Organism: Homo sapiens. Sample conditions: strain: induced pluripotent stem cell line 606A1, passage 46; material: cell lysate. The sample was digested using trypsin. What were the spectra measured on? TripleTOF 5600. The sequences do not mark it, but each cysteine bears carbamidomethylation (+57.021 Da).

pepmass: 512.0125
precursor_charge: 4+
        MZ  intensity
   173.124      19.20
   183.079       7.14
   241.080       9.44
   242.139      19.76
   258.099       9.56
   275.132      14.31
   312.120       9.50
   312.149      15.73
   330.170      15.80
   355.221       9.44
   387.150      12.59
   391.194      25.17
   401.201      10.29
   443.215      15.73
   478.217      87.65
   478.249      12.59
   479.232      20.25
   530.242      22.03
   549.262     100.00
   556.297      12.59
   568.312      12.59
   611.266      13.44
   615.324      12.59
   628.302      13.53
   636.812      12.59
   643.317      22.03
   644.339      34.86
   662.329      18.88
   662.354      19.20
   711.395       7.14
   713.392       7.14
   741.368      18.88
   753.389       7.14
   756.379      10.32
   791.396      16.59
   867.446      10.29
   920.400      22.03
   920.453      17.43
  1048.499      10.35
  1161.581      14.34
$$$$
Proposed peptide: SLEAEILQLQEELASSER
Certainty: 99%
Modified residues: none | Monoisotopic mass: 2044.0324 Da | Precursor error: -5.6 ppm | Matched intensity: 59% | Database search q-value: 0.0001 | From protein: Myosin-10 (MYH10, P35580) | Protein positions: 1684-1701 | Taxon: Homo sapiens
Interpreted peaks:
mz,ion
549.26,y5
478.22,y4
644.34,y6-18
391.19,y3
530.24,b5
643.32,b6
662.35,y6
791.40,y7
330.17,b3
443.22,LEAE internal
1161.58,y10
275.13,y5^2
387.15,QEE internal
636.81,y11-17^2
1048.50,y9
401.20,b4
867.45,b8-17